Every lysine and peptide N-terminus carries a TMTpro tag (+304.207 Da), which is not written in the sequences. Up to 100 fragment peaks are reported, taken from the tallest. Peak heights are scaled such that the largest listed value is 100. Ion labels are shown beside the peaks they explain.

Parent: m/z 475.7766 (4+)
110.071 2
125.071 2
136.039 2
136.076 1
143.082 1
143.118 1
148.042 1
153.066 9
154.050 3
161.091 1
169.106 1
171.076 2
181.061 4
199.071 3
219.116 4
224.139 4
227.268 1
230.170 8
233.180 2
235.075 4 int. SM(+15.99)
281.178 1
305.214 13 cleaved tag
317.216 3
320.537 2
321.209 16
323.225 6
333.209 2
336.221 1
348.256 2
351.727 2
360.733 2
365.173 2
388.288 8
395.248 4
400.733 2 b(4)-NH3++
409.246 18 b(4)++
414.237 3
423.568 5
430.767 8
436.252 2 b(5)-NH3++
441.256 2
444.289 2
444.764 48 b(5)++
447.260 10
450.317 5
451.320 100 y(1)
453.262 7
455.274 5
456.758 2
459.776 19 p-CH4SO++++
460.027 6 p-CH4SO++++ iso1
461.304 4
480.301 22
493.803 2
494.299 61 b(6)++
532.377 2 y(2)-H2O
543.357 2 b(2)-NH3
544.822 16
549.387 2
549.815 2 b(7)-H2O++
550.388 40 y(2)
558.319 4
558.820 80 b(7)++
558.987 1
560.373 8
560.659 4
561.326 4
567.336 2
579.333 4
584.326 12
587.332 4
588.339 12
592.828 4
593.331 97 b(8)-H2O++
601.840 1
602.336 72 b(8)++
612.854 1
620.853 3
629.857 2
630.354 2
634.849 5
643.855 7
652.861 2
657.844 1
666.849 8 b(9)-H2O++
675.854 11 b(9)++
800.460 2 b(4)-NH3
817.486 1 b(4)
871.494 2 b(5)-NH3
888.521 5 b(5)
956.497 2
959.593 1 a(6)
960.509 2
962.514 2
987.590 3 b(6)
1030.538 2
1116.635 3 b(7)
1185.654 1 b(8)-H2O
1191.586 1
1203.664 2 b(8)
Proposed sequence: RVQEAVESM(+15.99)VK, 99%
PTMs: oxidation on M9; Formula: C69[13C]14H144N18[15N]4O25S; Theoretical neutral mass: 1899.0745 Da; Mass error: +1.5 ppm; Matched intensity: 68%; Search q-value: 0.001; From protein: Protein FAM136A (FAM136A, Q96C01); Location: 8-18; Protein's organism: Homo sapiens; Observed mass: 1899.077 Da; Termini: one end was not made by the enzyme; Stretches of unproven order: R1-E4

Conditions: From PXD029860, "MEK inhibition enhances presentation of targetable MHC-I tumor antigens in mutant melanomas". Source species: Homo sapiens. The study asks how MEK inhibition changes the repertoire of MHC-I-presented peptides in NRAS or BRAF mutant melanoma cell lines. Quantitative immunopeptidomics, with ubiquitination and protein expression profiling, compared MEK inhibitor-treated cells with controls to find upregulated tumor antigens that can then be targeted with pMHC-specific T cell engagers and antibody drug conjugates. Sample details: strain: SK-MEL-5; material: melanoma cells. enzyme=trypsin. The peptide ions were fragmented by HCD; the mass spectrometer was Orbitrap Exploris 480.